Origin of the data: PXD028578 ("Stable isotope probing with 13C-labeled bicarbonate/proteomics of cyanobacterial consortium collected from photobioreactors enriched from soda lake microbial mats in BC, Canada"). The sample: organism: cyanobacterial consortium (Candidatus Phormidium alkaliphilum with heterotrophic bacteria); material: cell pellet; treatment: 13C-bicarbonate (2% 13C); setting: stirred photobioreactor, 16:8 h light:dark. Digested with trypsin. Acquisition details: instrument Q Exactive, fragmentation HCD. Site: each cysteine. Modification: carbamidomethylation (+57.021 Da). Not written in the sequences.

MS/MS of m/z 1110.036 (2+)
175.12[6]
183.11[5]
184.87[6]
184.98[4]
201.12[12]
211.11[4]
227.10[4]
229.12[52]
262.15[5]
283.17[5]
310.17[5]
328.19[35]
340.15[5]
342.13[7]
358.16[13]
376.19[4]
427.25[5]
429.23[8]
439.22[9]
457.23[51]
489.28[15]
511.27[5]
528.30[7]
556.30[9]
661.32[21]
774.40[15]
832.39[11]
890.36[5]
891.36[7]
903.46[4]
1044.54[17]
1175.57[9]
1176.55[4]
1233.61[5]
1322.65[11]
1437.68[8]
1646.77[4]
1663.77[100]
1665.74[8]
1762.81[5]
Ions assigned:
| m/z | ion |
|---|---|
| 175.12 | y1 +R |
| 262.15 | y2 +S |
| 376.19 | y3 +N |
| 489.28 | y4 +L |
| 661.32 | y6 +GD |
| 774.40 | y7 +I |
| 1044.54 | y10 +GNV |
| 1175.57 | y11 +M |
| 1322.65 | y12 +F |
| 1437.68 | y13 +D |
| 1663.77 | y15 +PE |
| 832.39 | y15^2 |
| 229.12 | b2 +VE |
| 328.19 | b3 +V |
| 457.23 | b4 +E |
| 556.30 | b5 +V |
| 211.11 | b2-H2O |
| 310.17 | b3-H2O |
| 439.22 | b4-H2O |
| 201.12 | a2 |
| 429.23 | a4 |
| 528.30 | a5 |
| 227.10 | PE internal |
| 340.15 | EVE-H2O internal |
| 342.13 | PED internal |
| 358.16 | EVE internal |
Likeliest peptide: VEVEVPEDFMGNVIGDLNSR
Estimated probability: 99%
Modified residues: none | Calculated monoisotopic mass: 2218.0576 Da | Matched intensity: 86% | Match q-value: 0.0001 | Order not shown by the fragments: V1-E2, P6-E7, G11-V13, G15-D16